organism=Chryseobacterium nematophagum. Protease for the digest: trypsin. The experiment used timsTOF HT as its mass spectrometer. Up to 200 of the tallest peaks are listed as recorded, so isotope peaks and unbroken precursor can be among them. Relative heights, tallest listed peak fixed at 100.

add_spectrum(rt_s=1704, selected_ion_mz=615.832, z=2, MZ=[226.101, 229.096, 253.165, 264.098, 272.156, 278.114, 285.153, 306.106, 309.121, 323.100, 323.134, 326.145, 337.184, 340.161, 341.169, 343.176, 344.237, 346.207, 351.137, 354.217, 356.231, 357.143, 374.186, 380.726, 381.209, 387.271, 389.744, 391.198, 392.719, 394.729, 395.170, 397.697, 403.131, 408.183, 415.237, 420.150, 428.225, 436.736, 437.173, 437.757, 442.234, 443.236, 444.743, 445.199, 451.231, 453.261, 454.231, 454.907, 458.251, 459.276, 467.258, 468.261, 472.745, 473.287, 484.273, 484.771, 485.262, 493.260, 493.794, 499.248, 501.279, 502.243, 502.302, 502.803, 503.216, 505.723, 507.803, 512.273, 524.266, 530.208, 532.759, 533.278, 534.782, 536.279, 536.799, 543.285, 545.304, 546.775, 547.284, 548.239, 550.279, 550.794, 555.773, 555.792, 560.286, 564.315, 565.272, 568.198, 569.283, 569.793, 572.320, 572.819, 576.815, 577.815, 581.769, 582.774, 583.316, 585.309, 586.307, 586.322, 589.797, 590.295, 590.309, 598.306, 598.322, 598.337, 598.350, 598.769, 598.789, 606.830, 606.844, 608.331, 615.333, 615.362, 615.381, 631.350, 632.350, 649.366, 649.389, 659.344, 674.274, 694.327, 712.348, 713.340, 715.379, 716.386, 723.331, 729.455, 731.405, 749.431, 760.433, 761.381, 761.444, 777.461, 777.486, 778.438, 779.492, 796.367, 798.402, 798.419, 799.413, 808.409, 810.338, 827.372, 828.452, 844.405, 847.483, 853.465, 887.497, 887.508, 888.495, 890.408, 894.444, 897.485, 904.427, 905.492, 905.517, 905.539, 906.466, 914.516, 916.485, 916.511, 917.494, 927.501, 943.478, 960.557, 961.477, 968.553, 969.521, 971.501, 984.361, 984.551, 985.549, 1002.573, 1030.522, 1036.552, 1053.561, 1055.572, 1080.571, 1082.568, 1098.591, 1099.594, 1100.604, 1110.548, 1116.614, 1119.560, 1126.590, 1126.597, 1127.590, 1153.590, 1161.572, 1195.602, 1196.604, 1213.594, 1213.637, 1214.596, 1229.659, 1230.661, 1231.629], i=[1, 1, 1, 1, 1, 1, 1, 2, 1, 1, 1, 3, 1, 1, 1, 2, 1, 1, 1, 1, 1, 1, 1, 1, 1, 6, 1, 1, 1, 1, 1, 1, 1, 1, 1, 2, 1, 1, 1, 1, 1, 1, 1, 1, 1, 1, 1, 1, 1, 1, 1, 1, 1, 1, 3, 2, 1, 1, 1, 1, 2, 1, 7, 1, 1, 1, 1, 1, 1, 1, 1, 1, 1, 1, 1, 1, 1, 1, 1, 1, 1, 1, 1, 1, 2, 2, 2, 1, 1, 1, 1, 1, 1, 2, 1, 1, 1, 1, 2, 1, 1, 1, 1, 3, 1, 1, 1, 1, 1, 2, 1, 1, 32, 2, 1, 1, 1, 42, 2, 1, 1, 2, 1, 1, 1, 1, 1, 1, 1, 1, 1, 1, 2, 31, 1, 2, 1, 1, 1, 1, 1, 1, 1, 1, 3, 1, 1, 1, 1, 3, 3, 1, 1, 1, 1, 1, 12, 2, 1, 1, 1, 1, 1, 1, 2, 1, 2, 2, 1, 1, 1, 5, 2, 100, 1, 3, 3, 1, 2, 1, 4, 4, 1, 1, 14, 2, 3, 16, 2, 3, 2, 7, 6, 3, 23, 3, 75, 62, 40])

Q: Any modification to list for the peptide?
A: No modifications to list.

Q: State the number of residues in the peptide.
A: The peptide has 10 residues.

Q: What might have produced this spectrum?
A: NNPQKFDVLR
ID confidence: 99%

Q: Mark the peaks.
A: y8+ at 1002.573, precursor+ at 1230.661, y5+ at 649.366, y6+ at 777.461, y9+ at 1116.614, y7+ at 905.517, y4+ at 502.302, y3+ at 387.271, y7-NH3+ at 888.495, y7-H2O+ at 887.508, b3+ at 326.145, b5-NH3+ at 565.272, precursor-H2O++ at 606.830, internal-PQKF at 501.279, b3-NH3+ at 309.121, y7++ at 453.261, b4-NH3+ at 437.173, y6-NH3+ at 760.433, internal-NPQ at 340.161, b7-NH3+ at 827.372, internal-PQKFDV at 715.379, b2+ at 229.096, internal-KFD at 391.198, y5-H2O+ at 631.350

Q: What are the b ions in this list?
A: b2 and b3.

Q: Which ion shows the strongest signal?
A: At m/z 1002.573: y8+, corresponding to the last 8 residues (PQKFDVLR), charge 1+.